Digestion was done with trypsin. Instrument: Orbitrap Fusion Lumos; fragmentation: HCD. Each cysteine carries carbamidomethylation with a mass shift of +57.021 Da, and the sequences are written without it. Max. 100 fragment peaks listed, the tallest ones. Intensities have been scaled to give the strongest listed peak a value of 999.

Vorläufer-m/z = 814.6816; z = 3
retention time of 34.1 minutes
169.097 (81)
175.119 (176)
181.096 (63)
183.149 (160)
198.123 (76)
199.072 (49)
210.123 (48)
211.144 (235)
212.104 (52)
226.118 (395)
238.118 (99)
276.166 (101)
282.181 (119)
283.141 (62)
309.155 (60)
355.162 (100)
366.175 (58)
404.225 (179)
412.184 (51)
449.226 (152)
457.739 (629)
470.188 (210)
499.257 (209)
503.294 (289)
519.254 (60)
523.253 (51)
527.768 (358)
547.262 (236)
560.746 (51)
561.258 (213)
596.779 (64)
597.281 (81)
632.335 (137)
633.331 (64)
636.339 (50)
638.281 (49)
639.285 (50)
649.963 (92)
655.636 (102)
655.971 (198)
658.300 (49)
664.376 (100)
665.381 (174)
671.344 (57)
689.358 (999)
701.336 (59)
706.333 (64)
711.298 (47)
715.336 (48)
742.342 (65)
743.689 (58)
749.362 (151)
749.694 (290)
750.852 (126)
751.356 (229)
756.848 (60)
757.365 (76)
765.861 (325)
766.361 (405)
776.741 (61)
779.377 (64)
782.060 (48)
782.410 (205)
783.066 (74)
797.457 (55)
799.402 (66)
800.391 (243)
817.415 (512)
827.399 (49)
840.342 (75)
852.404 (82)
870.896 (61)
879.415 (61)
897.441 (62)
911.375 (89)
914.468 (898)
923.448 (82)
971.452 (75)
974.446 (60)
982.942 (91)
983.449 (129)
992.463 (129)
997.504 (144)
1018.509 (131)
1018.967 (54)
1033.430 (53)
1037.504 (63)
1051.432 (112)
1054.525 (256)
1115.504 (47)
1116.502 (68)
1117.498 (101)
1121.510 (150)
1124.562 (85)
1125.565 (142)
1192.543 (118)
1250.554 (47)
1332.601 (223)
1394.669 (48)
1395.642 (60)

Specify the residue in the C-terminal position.
That is arginine (R).

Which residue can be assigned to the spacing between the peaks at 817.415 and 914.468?
With a residue mass of 97.053, proline (P) matches the gap of 97.053.

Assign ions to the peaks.
y1 +R 175.12
y2 +T 276.17
y3 +Q 404.23
y4 +V 503.29
y5 +E 632.34
y6 +G 689.36
y7 +Q 817.42
y8 +P 914.47
y8++ 457.74
b2 +LP 211.14
b3 +A 282.18
b6 +PQE 636.34
b7 +D 751.36
b8 +T 852.40
b9 +A 923.45
y6-H2O 671.34
y7-H2O 799.40
y7-NH3 800.39
y8-NH3 897.44
y8-NH3++ 449.23
y9-H3PO4 997.50
y9-H3PO4++ 499.26
y10-H3PO4 1054.53
y10-H3PO4++ 527.77
y11-H3PO4 1125.57
y13-H3PO4++ 711.30
b10-H3PO4 992.46
b11-H3PO4 1121.51
b12-H3PO4 1192.54
a2 183.15
int. PA 169.10
int. PQ-CO 198.12
int. PQ 226.12
int. PQG 283.14
int. PQE 355.16
int. PQGE 412.18
int. PQED 470.19
int. PAPQE 523.25
int. PAPQED 638.28

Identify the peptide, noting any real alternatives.
LPAPQEDTAS[+79.9663]EAGT[+79.9663]PQGEVQTR
Estimated probability: 95%
Could also be: none close

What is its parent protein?
RNA-binding protein Raly (Raly, Q64012), residues 261 to 282.

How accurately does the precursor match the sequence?
m/z (calc) = 814.6789; error = +3.3 ppm.

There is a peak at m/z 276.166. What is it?
For m/z 276.166, the assignment is y2: the last 2 residues (TR), charge 1+.